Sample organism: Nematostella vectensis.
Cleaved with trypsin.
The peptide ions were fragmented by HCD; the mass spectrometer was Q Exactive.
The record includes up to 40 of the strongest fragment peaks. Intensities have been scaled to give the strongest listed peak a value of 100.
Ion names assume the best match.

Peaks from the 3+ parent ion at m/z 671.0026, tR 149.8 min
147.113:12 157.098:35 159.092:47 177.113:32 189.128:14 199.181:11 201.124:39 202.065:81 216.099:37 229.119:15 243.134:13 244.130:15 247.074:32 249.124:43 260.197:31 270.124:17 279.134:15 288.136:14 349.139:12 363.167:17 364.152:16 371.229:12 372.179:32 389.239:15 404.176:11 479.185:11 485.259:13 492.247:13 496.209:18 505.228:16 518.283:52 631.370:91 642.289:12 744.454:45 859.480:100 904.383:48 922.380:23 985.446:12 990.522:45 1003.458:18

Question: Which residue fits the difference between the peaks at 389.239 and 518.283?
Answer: Observed difference: 129.044. Matching residue: glutamate (E). Residue mass: 129.043.

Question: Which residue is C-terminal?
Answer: Lysine, symbol K.

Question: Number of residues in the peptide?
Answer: 16 residues in total.

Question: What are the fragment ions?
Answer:
- 147.113: y_1
- 159.092: imm. W
- 201.124: internal-DI-CO
- 229.119: internal-DI
- 243.134: internal-IE
- 244.130: internal-DK
- 247.074: internal-MD
- 249.124: internal-TF
- 260.197: y_2
- 288.136: a_2
- 364.152: internal-TFD
- 371.229: y_3-H2O
- 372.179: internal-IEE
- 389.239: y_3
- 485.259: internal-IIEE
- 492.247: internal-DKTF
- 518.283: y_4
- 631.370: y_5
- 642.289: b_5-H2O
- 744.454: y_6
- 859.480: y_7
- 904.383: b_7-H2O
- 990.522: y_8
- 1003.458: b_8-H2O

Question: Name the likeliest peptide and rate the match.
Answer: EWDKTFDVMDIIEELK (prob. 0.99)

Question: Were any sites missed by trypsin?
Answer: Count: 1. Location: after K4.

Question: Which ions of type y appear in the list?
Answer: y1, y2, y3, y4, y5, y6, y7 and y8.